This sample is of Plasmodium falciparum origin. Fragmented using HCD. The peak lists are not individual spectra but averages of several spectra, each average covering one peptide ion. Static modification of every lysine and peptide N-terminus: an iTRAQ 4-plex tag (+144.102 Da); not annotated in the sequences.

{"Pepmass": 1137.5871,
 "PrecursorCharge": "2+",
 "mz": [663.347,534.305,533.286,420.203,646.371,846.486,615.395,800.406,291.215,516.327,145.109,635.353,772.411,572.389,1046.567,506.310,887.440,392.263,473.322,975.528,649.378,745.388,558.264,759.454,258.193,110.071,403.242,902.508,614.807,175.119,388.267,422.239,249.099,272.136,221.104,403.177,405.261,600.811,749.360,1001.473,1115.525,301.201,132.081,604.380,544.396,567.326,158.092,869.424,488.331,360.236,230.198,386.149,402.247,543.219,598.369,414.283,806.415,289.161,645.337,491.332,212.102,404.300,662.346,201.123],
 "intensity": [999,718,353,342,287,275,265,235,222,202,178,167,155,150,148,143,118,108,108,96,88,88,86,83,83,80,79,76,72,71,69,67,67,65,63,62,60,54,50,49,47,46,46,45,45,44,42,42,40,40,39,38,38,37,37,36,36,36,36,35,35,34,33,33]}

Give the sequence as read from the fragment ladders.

Precursor record: m/z 1137.5871 | charge 2+ | neutral mass 2273.160 Da.

y series, C-terminal residue first, counted from water plus a proton (19.018):
y1 175.119: +156.101 = R
y2 289.161: +114.042 = N
y3 420.203: +131.042 = M
y4 533.286: +113.083 = L/I
y5 646.371: +113.085 = L/I
y6 759.454: +113.083 = L/I
y7 846.486: +87.032 = S
y8 975.528: +129.042 = E
y9 1046.567: +71.039 = A
Delta (MH+ - last y): 1227.60 = an unread stretch

Reading the b ions from the N-terminus, with a proton (1.007) as the start:
b1 258.193: +257.186 = L/I with the terminal +144.10
b2 405.261: +147.068 = F
b3 534.305: +129.044 = E
b4 663.347: +129.042 = E
b5 800.406: +137.059 = H
b6 887.440: +87.034 = S
b7 1001.473: +114.033 = N
b8 1115.525: +114.052 = N

Between the cleavages of b 1115.525 and y 1046.567, by the precursor mass: 113.08 = L/I

Matched peptide: IFEEHSNNIAESILIMNR. Calculated mass: 2273.160 Da. The mass differences alone cannot distinguish L from I.

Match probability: 0.99
Assignments:
663.347	b4
534.305	b3
533.286	y4
420.203	y3
646.371	y5
846.486	y7
800.406	b5
145.109	cleaved tag
635.353	a4
772.411	a5
1046.567	y9
506.310	a3
887.440	b6
975.528	y8
759.454	y6
258.193	b1
110.071	immonium H
614.807	b9++
175.119	y1
272.136	y2-NH3
403.177	y3-NH3
405.261	b2
749.360	b12-H2O++
1001.473	b7
1115.525	b8
158.092	y1-NH3
869.424	b6-H2O
230.198	a1
543.219	internal FEEH
806.415	y14++
289.161	y2
645.337	b4-H2O
201.123	internal SI